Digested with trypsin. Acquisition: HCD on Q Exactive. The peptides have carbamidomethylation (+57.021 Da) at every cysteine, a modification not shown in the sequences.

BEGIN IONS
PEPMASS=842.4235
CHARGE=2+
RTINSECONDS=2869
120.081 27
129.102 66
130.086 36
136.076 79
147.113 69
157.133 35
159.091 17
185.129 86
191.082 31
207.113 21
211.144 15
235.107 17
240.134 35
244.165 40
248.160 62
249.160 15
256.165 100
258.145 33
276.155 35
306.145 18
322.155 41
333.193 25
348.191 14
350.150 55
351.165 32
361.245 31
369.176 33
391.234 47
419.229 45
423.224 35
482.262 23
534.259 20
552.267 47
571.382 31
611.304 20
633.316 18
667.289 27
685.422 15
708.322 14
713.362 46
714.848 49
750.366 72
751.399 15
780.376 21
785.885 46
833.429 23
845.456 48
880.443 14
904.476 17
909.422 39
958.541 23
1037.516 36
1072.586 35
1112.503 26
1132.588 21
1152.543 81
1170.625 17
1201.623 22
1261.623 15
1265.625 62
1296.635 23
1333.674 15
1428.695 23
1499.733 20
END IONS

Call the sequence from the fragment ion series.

The neutral mass calculated from the precursor m/z 842.4235 and charge 2+ is 1682.832 Da.

y series, read from the C-terminus, beginning at water plus a proton (19.018):
y1 147.113: +128.095 = K
y2 276.155: +129.042 = E
y3 423.224: +147.069 = F
y4 552.267: +129.043 = E
y5 667.289: +115.022 = D
y6 780.376: +113.087 = L/I
y7 909.422: +129.046 = E
y8 1037.516: +128.094 = K
y9 1152.543: +115.027 = D
y10 1265.625: +113.082 = L/I
y11 1428.695: +163.070 = Y
y12 1499.733: +71.038 = A
Subtract the last y ion from the whole peptide (MH+): 184.11 = a gap that could be A + L/I

b-ion ladder, read starting at the N-terminus, from a single proton (1.007):
b2 185.129: +184.122 = a gap that could be A + L/I
b3 256.165: +71.036 = A
b4 419.229: +163.064 = Y
b? 904.476: +485.247 = an unread stretch
b? 1132.588: +228.112 = a gap that could be D + L/I, or E + V, or M + P
b? 1261.623: +129.035 = E
From the final b ion to the full peptide (MH+, water subtracted): 404.21 = an unread stretch

So far the sequence reads [184.122]AYLDKELDEFEK, with masses in place of the unread parts. I and L are not distinguished.

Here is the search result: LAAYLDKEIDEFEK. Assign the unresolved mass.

184.122 Da is LA, whose residues add up to 184.121.
Whole peptide: calculated 1682.840 Da, measured 1682.832.

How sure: 90%
Labelled peaks: F immonium (120.081), y1-H2O (129.102), y1-NH3 (130.086), Y immonium (136.076), y1 (147.113), a2 (157.133), b2 (185.129), int(AY-CO) (207.113), int(AY) (235.107), b3 (256.165), y2-H2O (258.145), y2 (276.155), int(AAY) (306.145), int(AYL) (348.191), a4 (391.234), b4 (419.229), y3 (423.224), y4-H2O (534.259), y4 (552.267), y10++ (633.316), y5 (667.289), y11++ (714.848), y12++ (750.366), y6 (780.376), y13++ (785.885), precursor-H2O++ (833.429), b8 (904.476), y7 (909.422), y8 (1037.516), b10 (1132.588), y9 (1152.543), b11 (1261.623), y10 (1265.625), y11 (1428.695), y12 (1499.733)